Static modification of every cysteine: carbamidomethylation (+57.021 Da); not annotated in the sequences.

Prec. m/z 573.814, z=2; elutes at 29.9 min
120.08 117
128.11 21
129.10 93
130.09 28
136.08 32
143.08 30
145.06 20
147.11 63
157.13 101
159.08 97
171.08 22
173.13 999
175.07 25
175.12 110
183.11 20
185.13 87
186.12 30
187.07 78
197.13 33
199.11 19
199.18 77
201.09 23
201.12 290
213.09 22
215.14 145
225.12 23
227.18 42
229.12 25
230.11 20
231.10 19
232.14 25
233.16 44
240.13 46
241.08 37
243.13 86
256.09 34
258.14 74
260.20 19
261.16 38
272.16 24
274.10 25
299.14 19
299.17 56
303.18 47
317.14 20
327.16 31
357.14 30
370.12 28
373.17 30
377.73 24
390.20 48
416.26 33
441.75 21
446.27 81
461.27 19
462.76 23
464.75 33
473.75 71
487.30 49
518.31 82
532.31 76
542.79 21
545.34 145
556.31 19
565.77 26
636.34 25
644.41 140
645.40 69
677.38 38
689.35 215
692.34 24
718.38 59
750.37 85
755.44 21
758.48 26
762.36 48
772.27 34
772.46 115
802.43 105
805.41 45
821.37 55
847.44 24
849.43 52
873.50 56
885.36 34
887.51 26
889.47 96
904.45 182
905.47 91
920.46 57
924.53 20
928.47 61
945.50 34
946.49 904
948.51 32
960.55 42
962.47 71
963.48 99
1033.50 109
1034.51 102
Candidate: TVGSLDSAIAGR - probable
Modified residues: none | Molecular formula: C47H83N15O18 | Intensity explained: 49% | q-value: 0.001 | Organism: Caenorhabditis elegans | Neutral mass: 1145.613 Da | Order not shown by the fragments: T1-V2, D6-S7
Fragment assignments: int(GS) (145.06); int(AI-CO) (157.13); int(SA) (159.08); a(2)+ (173.13); y(1)+ (175.12); b(2)-H2O+ (183.11); int(AI) (185.13); b(2)+ (201.12); int(LD) (229.12); y(2)+ (232.14); b(3)-H2O+ (240.13); int(DSA-H2O) (256.09); b(3)+ (258.14); int(DSA) (274.10); y(3)+ (303.18); b(4)-H2O+ (327.16); int(GSLD) (373.17); y(4)+ (416.26); y(10)-H2O++ (464.75); y(10)++ (473.75); y(5)+ (487.30); y(7)+ (689.35); y(8)+ (802.43); y(9)+ (889.47); y(10)-H2O+ (928.47); y(10)+ (946.49)

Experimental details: The specimen is from Caenorhabditis elegans. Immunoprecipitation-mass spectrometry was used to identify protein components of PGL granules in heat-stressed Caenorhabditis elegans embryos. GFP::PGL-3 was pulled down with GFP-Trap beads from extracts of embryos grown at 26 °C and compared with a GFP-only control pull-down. Experimental condition: material: embryos; treatment: heat stress (26 °C); extract: GFP-Trap immunoprecipitation. Enzyme used for proteolysis: trypsin. The spectra come from Orbitrap Exploris 480, and fragmentation was by HCD.